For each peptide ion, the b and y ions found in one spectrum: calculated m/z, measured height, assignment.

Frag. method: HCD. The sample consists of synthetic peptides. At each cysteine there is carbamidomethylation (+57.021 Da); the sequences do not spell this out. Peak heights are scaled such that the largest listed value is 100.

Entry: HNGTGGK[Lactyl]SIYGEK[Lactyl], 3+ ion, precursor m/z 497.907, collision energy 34
- 110.07	59 y1^2+
- 155.07	2 b3^2+
- 203.10	5 y3^2+
- 219.13	3 y1
- 252.11	32 b2
- 309.13	6 b3
- 348.18	14 y2
- 362.67	5 b7^2+
- 405.20	51 y3
- 406.19	9 b8^2+
- 410.18	7 b4
- 467.20	7 b5
- 524.22	28 b6
- 568.26	100 y4
- 681.35	26 y5
- 724.34	21 b7
- 768.38	73 y6
- 811.37	16 b8
- 924.45	3 b9

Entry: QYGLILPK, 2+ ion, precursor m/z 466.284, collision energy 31
- 147.11	24 y1
- 235.67	1 y4^2+
- 244.17	100 y2
- 292.13	4 b2
- 292.21	1 y5^2+
- 349.15	1 b3
- 357.25	31 y3
- 402.25	2 y7^2+
- 462.23	2 b4
- 470.33	16 y4
- 575.32	1 b5
- 583.42	2 y5
- 640.44	26 y6
- 688.40	1 b6
- 803.50	3 y7

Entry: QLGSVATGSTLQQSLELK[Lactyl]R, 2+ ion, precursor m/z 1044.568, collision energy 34
- 175.12	74 y1
- 242.15	26 b2
- 299.17	13 b3
- 375.24	23 y2
- 386.20	14 b4
- 485.27	11 b5
- 488.32	32 y3
- 617.36	15 y4
- 730.45	11 y5
- 817.48	34 y6
- 945.54	42 y7
- 1073.59	46 y8
- 1186.68	34 y9
- 1287.73	34 y10
- 1374.76	27 y11
- 1431.78	80 y12
- 1532.83	88 y13
- 1603.86	100 y14
- 1702.93	12 y15
- 1846.99	14 y17

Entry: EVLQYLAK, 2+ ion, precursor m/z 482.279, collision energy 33
- 147.11	74 y1
- 218.15	69 y2
- 229.12	49 b2
- 331.23	45 y3
- 494.30	100 y4
- 622.36	67 y5
- 735.44	77 y6

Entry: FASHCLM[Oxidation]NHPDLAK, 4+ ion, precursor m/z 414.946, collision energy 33
- 147.11	74 y1
- 218.15	40 y2
- 219.11	15 b2
- 272.16	28 y5^2+
- 331.23	31 y3
- 340.69	7 y6^2+
- 446.26	20 y4
- 543.31	100 y5
- 680.37	7 y6
- 794.42	7 y7

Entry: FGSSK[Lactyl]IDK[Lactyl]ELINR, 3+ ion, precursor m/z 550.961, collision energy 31
- 175.12	39 y1
- 201.63	2 y3^2+
- 205.10	15 b2
- 258.17	7 y4^2+
- 289.16	54 y2
- 292.13	4 b3
- 402.25	100 y3
- 404.20	1 b7^2+
- 422.75	4 y6^2+
- 515.33	98 y4
- 579.28	21 b5
- 644.37	60 y5
- 692.36	17 b6
- 752.40	1 y12^2+
- 807.39	14 b7
- 844.49	10 y6
- 959.52	12 y7
- 1007.50	2 b8
- 1072.60	1 y8
- 1136.55	2 b9

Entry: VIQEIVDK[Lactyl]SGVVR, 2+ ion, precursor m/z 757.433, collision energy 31
- 175.12	32 y1
- 213.16	36 b2
- 274.19	11 y2
- 341.22	45 b3
- 373.26	12 y3
- 416.73	1 y7^2+
- 430.28	21 y4
- 466.26	3 y8^2+
- 470.26	47 b4
- 517.31	33 y5
- 522.81	3 y9^2+
- 583.34	7 b5
- 587.33	1 y10^2+
- 651.36	4 y11^2+
- 682.41	4 b6
- 707.90	1 y12^2+
- 717.43	33 y6
- 797.44	1 b7
- 832.45	65 y7
- 931.52	100 y8
- 1044.60	48 y9
- 1173.65	38 y10
- 1240.68	1 b11
- 1301.71	27 y11
- 1414.79	1 y12

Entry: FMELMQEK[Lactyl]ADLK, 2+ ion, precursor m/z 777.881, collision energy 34
- 147.11	100 y1
- 260.20	34 y2
- 279.12	36 b2
- 375.22	21 y3
- 408.16	43 b3
- 446.26	20 y4
- 646.38	27 y5
- 775.42	20 y6
- 903.48	19 y7
- 1034.52	43 y8
- 1147.60	26 y9
- 1276.65	26 y10

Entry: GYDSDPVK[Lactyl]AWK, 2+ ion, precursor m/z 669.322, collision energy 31
- 147.11	50 y1
- 221.09	59 b2
- 333.19	29 y2
- 336.12	42 b3
- 352.21	3 y5^2+
- 400.74	13 y6^2+
- 404.23	16 y3
- 423.15	4 b4
- 503.23	4 b9^2+
- 703.41	8 y5
- 734.30	6 b7
- 800.47	100 y6
- 915.49	17 y7
- 934.42	2 b8
- 1002.53	21 y8
- 1005.45	1 b9
- 1117.55	23 y9

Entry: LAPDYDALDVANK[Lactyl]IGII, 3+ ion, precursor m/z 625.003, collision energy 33
- 132.10	100 y1
- 185.13	48 b2
- 245.19	22 y2
- 302.21	6 y3
- 397.21	6 b4
- 415.29	7 y4
- 560.27	8 b5
- 615.41	2 y5
- 675.30	60 b6
- 729.45	2 y6
- 729.86	2 b13^2+
- 746.34	50 b7
- 859.42	12 b8
- 974.45	31 b9
- 1073.52	12 b10
- 1144.55	7 b11
- 1258.59	7 b12
- 1458.71	6 b13

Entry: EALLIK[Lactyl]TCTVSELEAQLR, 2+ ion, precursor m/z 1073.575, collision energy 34
- 175.12	66 y1
- 201.09	6 b2
- 288.20	28 y2
- 314.17	24 b3
- 416.26	19 y3
- 427.26	9 b4
- 487.30	100 y4
- 616.34	48 y5
- 644.84	48 b11^2+
- 916.99	67 y15^2+
- 1044.57	49 y9